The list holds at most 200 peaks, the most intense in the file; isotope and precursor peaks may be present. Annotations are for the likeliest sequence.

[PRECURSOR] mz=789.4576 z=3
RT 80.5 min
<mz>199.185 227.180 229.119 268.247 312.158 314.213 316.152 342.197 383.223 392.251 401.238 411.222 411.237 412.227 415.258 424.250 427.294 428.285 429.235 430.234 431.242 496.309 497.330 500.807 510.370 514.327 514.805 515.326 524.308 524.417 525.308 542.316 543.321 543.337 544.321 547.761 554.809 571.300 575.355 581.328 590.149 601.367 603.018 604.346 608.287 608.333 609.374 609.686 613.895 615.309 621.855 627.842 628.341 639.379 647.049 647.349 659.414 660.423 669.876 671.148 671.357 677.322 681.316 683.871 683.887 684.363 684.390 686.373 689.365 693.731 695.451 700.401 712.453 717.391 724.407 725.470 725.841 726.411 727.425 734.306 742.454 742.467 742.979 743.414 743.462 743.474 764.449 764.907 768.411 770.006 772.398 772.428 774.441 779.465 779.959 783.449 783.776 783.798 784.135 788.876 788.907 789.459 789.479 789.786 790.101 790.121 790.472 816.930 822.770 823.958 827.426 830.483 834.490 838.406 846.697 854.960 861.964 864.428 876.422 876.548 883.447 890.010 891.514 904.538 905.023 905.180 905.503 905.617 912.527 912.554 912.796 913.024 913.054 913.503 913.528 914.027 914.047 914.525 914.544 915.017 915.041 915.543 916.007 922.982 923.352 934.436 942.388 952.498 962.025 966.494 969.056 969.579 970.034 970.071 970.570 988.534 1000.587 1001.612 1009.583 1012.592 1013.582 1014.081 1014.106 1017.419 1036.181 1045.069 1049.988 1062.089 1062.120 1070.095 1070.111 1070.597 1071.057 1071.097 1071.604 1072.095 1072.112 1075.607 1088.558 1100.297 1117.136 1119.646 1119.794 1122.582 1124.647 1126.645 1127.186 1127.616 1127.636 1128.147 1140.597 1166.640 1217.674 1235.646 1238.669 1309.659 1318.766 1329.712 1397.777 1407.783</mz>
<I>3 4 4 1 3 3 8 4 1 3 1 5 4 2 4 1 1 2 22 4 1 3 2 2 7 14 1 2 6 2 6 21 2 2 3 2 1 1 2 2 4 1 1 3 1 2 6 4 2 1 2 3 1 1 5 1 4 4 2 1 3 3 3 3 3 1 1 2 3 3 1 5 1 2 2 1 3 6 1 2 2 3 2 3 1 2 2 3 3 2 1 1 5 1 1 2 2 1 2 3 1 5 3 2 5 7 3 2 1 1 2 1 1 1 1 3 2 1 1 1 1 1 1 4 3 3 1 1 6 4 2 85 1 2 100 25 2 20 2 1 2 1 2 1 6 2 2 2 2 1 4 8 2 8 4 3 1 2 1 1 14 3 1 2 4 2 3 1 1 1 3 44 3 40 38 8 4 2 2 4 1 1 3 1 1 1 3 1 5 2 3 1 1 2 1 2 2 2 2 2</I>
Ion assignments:
m/z 659.414: y7
m/z 774.441: y8
m/z 1000.587: y10
m/z 500.807: y10²⁺
m/z 613.895: y12²⁺
m/z 742.467: y14²⁺
m/z 913.024: y17²⁺
m/z 969.579: y18²⁺
m/z 1070.597: y20²⁺
m/z 227.180: b2
m/z 342.197: b3
m/z 429.235: b4
m/z 542.316: b5
m/z 639.379: b6
m/z 768.411: b7
m/z 883.447: b8
m/z 1140.597: b10
m/z 683.887: b12²⁺
m/z 890.010: b16²⁺
m/z 401.238: y4-NH3
m/z 1062.089: y20-NH3²⁺
m/z 411.222: b4-H2O
m/z 524.308: b5-H2O
m/z 966.494: b9-H2O
m/z 1122.582: b10-H2O
m/z 1235.646: b11-H2O
m/z 199.185: a2
m/z 314.213: a3
m/z 514.327: a5
m/z 783.449: p-H2O³⁺
m/z 783.798: p-NH3³⁺
m/z 789.459: p³⁺
m/z 229.119: internal LD
m/z 316.152: internal LDS
m/z 412.227: b4-H2O isotope
m/z 515.326: a5 isotope
m/z 543.321: b5 isotope
m/z 660.423: y7 isotope
m/z 684.390: b12²⁺ isotope
m/z 783.776: p-H2O³⁺ isotope
m/z 784.135: p-NH3³⁺ isotope
m/z 913.528: y17²⁺ isotope
m/z 914.027: y17²⁺ 2nd isotope
m/z 914.525: y17²⁺ 3rd isotope
m/z 1071.097: y20²⁺ isotope
m/z 1071.604: y20²⁺ 2nd isotope
m/z 1072.112: y20²⁺ 3rd isotope
Leading candidate: LLDSLPEDTRLILLN(deam)AVALSAK
Conf.: more likely than not, 75%
Precursor neutral mass: 2365.351 Da

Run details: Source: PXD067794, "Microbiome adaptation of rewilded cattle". The sample analysed here came from Bos taurus. Sample conditions: material: feces; setting: rewilded free-ranging herd, forest and coastal foraging; extract: microbial cell protein, in-gel tryptic digest. The proteins had been digested by trypsin. Spectra were acquired on timsTOF Pro.